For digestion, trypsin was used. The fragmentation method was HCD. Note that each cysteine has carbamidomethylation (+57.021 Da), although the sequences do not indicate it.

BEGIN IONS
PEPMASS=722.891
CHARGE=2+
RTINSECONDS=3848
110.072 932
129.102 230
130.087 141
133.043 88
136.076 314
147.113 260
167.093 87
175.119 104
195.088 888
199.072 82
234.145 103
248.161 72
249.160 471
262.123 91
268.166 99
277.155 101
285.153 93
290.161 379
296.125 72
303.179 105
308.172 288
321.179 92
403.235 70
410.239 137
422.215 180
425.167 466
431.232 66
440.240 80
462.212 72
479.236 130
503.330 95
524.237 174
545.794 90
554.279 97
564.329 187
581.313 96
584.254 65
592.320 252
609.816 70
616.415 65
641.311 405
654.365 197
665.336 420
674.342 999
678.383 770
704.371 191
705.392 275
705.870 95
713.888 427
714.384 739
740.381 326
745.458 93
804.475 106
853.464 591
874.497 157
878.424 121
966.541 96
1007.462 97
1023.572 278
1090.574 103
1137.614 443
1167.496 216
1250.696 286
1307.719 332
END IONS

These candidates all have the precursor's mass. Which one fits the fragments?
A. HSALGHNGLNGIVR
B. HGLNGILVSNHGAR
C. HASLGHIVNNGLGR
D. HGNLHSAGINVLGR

B
Ion matches (b and y): 3 for A, 19 for B, 3 for C and 7 for D.

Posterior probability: 0.99
Fragment matches:
110.07 Imm-H
167.09 a2
175.12 y1
195.09 b2
285.15 int. GLN
290.16 b3-H2O
303.18 y3
308.17 b3
422.22 b4
440.24 y4
462.21 b5-NH3
479.24 b5
554.28 y5
564.33 a6
592.32 b6
641.31 y6
654.37 y13++
713.89 p-H2O++
714.38 p-NH3++
740.38 y7
804.48 b8
853.46 y8
966.54 y9
1023.57 y10
1137.61 y11
1250.70 y12
1307.72 y13